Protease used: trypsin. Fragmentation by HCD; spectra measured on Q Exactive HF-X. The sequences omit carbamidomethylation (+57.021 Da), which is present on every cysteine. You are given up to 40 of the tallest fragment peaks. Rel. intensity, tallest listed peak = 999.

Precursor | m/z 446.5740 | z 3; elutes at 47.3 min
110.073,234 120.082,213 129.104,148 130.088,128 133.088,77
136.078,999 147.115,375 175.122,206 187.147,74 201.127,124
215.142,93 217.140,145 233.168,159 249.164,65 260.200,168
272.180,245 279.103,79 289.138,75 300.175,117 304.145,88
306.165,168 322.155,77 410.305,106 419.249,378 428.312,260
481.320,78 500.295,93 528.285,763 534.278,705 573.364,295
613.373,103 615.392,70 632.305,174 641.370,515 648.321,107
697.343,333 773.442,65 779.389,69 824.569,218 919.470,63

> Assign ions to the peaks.
immonium Y 136.078; y1 175.122; int. YD 279.103; y2-NH3 289.138; y2 306.165; y3 419.249; b4 528.285; y4 534.278; a5 613.373; b5 641.370; y5 697.343; b7 919.470

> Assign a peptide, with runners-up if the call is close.
LREEIYDLMR
Estimated confidence: confident
Also possible: n/a

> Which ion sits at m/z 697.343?
The peak at m/z 697.343 belongs to y5, i.e. the last 5 residues (YDLMR), charge 1+.